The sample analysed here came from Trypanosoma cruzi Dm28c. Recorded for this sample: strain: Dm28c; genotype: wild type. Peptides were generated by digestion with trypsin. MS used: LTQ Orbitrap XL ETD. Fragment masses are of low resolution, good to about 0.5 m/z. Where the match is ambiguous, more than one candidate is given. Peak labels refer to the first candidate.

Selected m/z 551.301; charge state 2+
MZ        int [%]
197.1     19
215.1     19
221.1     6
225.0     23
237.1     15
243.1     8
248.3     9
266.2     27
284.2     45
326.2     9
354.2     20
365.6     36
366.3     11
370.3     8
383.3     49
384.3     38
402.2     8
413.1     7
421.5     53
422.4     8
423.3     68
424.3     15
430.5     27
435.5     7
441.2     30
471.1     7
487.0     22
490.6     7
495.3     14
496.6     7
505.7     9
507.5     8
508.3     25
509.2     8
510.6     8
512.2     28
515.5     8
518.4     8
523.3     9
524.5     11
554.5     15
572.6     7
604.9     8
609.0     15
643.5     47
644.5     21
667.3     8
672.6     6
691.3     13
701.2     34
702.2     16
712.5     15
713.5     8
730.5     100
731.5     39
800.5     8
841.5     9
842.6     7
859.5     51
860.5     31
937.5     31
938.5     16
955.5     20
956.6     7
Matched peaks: y6 = 730.5 | y7 = 859.5 | y3 = 383.3 | y5 = 643.5 | y2 = 284.2 | y6 iso1 = 731.5 | b8-H2O = 937.5 | y7 iso1 = 860.5 | b4-H2O = 441.2 | y7^2 = 430.5 | y2-H2O = 266.2 | y8^2 = 487.0 | y5 iso1 = 644.5 | b3-H2O = 354.2 | b8 = 955.5 | a2 = 215.1 | b8-H2O iso1 = 938.5 | y7-H2O = 841.5 | b7-H2O = 800.5 | b2 = 243.1 | b8 iso1 = 956.6
Suggested sequence: ELESLFVHK, very high, 99%
Explained intensity: 49%; Cleavages seen: 7 of 8; Taxon: Trypanosoma cruzi; Precursor neutral mass: 1100.587 Da